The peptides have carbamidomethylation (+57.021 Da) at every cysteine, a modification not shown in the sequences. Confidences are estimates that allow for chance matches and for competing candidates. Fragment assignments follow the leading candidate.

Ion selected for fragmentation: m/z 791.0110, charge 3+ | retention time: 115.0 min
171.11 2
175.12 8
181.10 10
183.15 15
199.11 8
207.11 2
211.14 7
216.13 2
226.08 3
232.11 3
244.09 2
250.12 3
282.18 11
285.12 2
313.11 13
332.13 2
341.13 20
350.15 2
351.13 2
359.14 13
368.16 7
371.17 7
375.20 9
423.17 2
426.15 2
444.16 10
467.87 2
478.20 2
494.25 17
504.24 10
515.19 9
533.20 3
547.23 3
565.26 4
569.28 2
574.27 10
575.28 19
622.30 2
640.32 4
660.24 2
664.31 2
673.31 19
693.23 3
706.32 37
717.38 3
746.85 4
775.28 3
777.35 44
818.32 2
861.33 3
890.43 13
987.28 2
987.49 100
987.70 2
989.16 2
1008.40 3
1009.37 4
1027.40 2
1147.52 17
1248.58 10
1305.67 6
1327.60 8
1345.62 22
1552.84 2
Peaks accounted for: y1 +R 175.12, y3 +AE 375.20, y4 +E 504.24, y5 +A 575.28, y6 +M 706.32, y7 +A 777.35, y8 +L 890.43, y9 +P 987.49, y9²⁺ 494.25, y10 +C 1147.52, y10²⁺ 574.27, y11 +T 1248.58, y12 +P 1345.62, y12²⁺ 673.31, y13²⁺ +F 746.85, b2 +EN 244.09, b5 +SMA 533.20, b6 +C 693.23, y10-H2O²⁺ 565.26, y12-H2O 1327.60, y12-H2O²⁺ 664.31, b2-H2O 226.08, b3-H2O 313.11, b4-H2O 444.16, b5-H2O 515.19, b7-NH3 775.28, b8-H2O 861.33, b9-H2O 1008.40, b9-NH3 1009.37, int. PT-CO 171.11, int. PT-H2O 181.10, int. PL-CO 183.15, int. PT 199.11, int. PL 211.14, int. PLA 282.18, int. MAE 332.13, int. PTC-H2O 341.13, int. PTC 359.14, int. CPL 371.17
Possible sequences:
1. ENSMACVSFPTCPLAMAEAER (confidence 0.99)
Mods: only the fixed ones | Formula: C97H155N27O34S4 | Precursor mass error: -0.0 ppm | Share of listed intensity explained: 88% | Cleavages seen: 15 of 20 | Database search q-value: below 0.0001 | Protein match: Sulfite reductase [NADPH] hemoprotein beta-component (cysI, Q8X7U2) | Location: 429-449 | Species: Escherichia coli | Residues whose order the peaks leave open: E1-N2, S3-A5, V7-S8, A19-E20

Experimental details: Organisms in this study: Escherichia coli and Bacillus subtilis subsp. subtilis 6051-HGW. Conditions of this sample: strain: K12; material: cells; medium: M9 minimal medium with glucose; treatment: glucose-2-13C labeling; dose: 0% 13C2 glucose (natural abundance). The digest was prepared with trypsin. Instrument: Q Exactive Plus, HCD.